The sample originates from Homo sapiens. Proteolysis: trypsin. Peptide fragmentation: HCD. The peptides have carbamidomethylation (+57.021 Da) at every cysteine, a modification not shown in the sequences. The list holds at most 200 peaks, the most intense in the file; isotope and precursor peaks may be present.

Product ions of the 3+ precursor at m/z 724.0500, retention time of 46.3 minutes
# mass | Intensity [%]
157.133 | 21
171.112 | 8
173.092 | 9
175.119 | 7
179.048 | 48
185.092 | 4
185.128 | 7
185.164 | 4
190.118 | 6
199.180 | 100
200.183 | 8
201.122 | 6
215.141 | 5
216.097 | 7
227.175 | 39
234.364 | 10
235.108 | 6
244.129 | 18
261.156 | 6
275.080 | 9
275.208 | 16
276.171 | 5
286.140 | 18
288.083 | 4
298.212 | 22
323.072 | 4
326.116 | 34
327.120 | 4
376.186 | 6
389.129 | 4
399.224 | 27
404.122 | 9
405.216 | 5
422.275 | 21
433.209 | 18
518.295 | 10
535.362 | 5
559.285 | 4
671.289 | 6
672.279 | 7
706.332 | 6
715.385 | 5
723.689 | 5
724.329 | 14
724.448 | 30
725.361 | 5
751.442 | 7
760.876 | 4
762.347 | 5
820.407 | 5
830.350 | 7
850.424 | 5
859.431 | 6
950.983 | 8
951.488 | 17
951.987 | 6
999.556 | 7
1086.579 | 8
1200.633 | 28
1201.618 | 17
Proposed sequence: (carb)-IIALDGDTKNSTFSEIFKK, 0.95
Intensity explained: 15%
What each peak is: 275.208 = y(2), 422.275 = y(3), 535.362 = y(4), 715.385 = y(12)++, 751.442 = y(6), 850.424 = y(15)-NH3++, 950.983 = y(17)++, 999.556 = y(8), 1086.579 = y(9), 1200.633 = y(10)